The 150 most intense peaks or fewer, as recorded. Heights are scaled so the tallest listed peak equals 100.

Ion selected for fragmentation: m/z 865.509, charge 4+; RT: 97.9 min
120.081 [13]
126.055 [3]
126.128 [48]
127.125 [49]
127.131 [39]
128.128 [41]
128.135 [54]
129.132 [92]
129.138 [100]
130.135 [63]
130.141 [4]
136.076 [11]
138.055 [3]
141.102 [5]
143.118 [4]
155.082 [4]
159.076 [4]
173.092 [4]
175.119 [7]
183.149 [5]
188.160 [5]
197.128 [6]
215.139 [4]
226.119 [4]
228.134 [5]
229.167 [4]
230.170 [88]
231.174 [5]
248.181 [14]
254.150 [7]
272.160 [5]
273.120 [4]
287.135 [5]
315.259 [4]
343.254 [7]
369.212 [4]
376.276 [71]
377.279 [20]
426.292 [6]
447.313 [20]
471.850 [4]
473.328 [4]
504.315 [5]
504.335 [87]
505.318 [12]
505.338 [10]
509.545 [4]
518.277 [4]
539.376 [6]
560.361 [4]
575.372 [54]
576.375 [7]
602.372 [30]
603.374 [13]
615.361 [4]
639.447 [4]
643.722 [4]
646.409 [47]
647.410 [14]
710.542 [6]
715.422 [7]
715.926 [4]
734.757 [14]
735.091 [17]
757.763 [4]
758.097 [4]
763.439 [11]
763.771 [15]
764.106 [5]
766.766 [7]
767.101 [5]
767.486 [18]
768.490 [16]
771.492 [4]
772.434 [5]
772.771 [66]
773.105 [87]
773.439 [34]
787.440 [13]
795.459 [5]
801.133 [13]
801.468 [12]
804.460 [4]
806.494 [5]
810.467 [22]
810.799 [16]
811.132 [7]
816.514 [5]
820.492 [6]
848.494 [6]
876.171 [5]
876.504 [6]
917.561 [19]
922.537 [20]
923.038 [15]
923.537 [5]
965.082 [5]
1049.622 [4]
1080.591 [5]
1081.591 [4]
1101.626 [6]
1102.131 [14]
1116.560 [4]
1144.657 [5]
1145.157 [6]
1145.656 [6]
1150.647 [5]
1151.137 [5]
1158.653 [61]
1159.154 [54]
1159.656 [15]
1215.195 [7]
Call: [TMT6plex]-ILESDRK[TMT6plex]EPLFGISTGNIITGLAAGAK[TMT6plex]
Est. probability: 0.99
Chemical formula: C147[13C]12H267N36[15N]3O45
Share of listed intensity explained: 79%
Backbone bonds with an ion: 15 of 26
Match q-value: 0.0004
Source protein: Carbamoyl-phosphate synthase [ammonia], mitochondrial (Cps1, Q8C196)
Observed mass: 3458.007 Da
Order not fixed by the main ion series: L2-D5, R6-E8, P9-L10, F11-G12, I13-G16, G21-L22
Interpreted peaks: reporter 129.14; reporter 129.13; cleaved tag 230.17; y3 504.34; b17^3 M+1 773.11; y1 376.28; b17^3 772.77; reporter 130.14; b17^2 1158.65; b17^2 M+1 1159.15; y4 575.37; reporter 128.14; reporter 127.13; reporter 126.13; y5 646.41; reporter 128.13; reporter 127.13; b17^3 M+2 773.44; b18^3 810.47; b12^2 922.54; y2 447.31; y1 M+1 377.28; y8 917.56; b16^3 M+1 735.09; b18^3 M+1 810.80; b12^2 M+1 923.04; b17^2 M+2 1159.66; b16^3 734.76; b16^2 M+1 1102.13; y5 M+1 647.41; Imm-F 120.08; b5 787.44; y3 M+1 505.34; b8^2 715.42; b1 343.25; internal ITG-H2O 254.15; y4 M+1 576.38; b18^2 1215.20; b18^3 M+2 811.13; b10^2 820.49; internal IT-H2O 197.13; b16^2 1101.63; internal NI 228.13; cleaved tag M+1 231.17; y7 816.51; internal ITG 272.16; b12^2 M+2 923.54; internal IT 215.14; a1 315.26; b12^3 615.36; reporter 130.14; b8^2 M+1 715.93; internal TG 159.08; internal TGN 273.12

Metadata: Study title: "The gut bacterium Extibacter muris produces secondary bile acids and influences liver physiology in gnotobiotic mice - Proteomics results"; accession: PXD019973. The material is from Mus musculus. Mice were colonized from birth with the minimal microbiota Oligo-MM with or without Extibacter muris and fed a low-fat or high-fat diet for eight weeks. Liver proteomes were measured by TMT-labelled untargeted proteomics to assess the effect of E. muris colonization. Sample details: material: liver. Cleaved with trypsin. Data were collected on Q Exactive HF.